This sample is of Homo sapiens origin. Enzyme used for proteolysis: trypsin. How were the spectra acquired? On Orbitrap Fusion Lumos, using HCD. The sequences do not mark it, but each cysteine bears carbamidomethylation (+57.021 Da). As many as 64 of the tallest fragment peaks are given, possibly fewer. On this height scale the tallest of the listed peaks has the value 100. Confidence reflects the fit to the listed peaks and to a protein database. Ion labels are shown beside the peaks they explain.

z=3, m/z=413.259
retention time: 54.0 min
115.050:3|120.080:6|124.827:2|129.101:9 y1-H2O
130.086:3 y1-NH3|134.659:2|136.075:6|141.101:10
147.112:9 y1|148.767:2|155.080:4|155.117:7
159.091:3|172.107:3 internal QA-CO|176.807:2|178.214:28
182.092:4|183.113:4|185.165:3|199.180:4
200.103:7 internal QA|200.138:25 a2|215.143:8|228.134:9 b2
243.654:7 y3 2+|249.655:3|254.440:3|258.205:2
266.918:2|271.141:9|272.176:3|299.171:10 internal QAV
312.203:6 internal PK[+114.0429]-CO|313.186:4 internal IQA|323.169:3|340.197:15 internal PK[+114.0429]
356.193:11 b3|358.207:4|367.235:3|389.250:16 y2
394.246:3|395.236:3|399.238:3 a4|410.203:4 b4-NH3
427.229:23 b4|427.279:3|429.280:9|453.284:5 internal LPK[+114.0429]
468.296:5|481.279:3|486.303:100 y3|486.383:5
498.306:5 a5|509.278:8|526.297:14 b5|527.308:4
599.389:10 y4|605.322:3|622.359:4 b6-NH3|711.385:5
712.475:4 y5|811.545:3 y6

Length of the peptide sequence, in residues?
It contains 10 residues.

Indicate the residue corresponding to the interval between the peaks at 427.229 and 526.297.
Gap: 99.068 | Match: valine (V) | Residue mass: 99.068

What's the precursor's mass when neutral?
Multiplying (m/z − 1.00728) by 3 gives a neutral mass of 1236.755 Da.

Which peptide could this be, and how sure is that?
1. NIQAVLLPK[+114.0429]K (99%)

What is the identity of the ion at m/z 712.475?
You are looking at y5 at m/z 712.475, which corresponds to the last 5 residues (LLPKK), charge 1+.